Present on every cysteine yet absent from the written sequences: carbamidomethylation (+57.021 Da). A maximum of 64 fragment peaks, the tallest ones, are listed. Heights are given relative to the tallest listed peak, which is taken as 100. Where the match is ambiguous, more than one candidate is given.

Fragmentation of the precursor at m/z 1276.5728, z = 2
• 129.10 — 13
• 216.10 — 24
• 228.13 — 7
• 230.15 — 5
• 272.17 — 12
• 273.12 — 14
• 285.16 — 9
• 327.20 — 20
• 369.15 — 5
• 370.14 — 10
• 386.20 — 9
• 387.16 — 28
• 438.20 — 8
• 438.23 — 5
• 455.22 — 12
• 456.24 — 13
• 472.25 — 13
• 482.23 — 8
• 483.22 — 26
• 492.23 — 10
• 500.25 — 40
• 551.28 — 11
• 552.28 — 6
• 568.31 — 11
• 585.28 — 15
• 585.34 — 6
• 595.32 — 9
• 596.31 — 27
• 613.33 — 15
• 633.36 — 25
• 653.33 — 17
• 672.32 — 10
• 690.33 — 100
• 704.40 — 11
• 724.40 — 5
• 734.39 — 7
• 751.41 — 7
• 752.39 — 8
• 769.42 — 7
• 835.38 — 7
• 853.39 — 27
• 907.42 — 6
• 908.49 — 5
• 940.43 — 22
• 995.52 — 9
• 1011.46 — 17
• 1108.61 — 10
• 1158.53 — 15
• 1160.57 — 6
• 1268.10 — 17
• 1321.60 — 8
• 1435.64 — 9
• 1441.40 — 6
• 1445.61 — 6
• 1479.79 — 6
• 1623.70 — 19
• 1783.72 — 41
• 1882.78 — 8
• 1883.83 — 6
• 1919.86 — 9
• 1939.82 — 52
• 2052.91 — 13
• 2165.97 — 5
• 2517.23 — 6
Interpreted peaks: y(4) (492.23), y(6) (690.33), y(7) (853.39), y(8) (940.43), y(9) (1011.46), y(10) (1158.53), y(11) (1321.60), y(12) (1435.64), y(14) (1623.70), y(15) (1783.72), y(16) (1882.78), y(17) (1939.82), y(18) (2052.91), y(19) (2165.97), b(2) (216.10), b(3) (273.12), b(4) (387.16), b(5) (500.25), b(6) (613.33), b(8) (769.42), y(6)-H2O (672.32), y(7)-H2O (835.38), b(4)-H2O (369.15), b(4)-NH3 (370.14), b(5)-H2O (482.23), b(5)-NH3 (483.22), b(6)-H2O (595.32), b(6)-NH3 (596.31), b(7)-NH3 (653.33), b(8)-H2O (751.41), b(8)-NH3 (752.39), a(5) (472.25), a(6) (585.34), internal-NL (228.13), internal-TK (230.15), internal-GNL (285.16), internal-PTK (327.20), internal-TGNL (386.20), internal-PTKE (456.24), internal-PTKEE (585.28)
Leading candidate: NTGNLLGVCGMNYFASYPTKEES
Assignment confidence: 99%
Runners-up: -
PTMs: only the fixed ones
Molecular formula: C110H166N28O38S2
Calculated mass: 2551.1359 Da
Mass error: -1.9 ppm
Observed mass: 2551.131 Da
Stretches of unproven order: N1-T2, G10-M11, P18-T19, K20-S23

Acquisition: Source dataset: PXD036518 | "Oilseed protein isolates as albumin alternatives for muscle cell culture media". The sample: organism: Glycine max; material: soybean protein isolate; extract: alkaline extraction, acid precipitation, soluble at pH 7.2, ultrafiltration 3 kDa. Proteins were cut into peptides with trypsin. These are HCD spectra acquired on Orbitrap Exploris 480.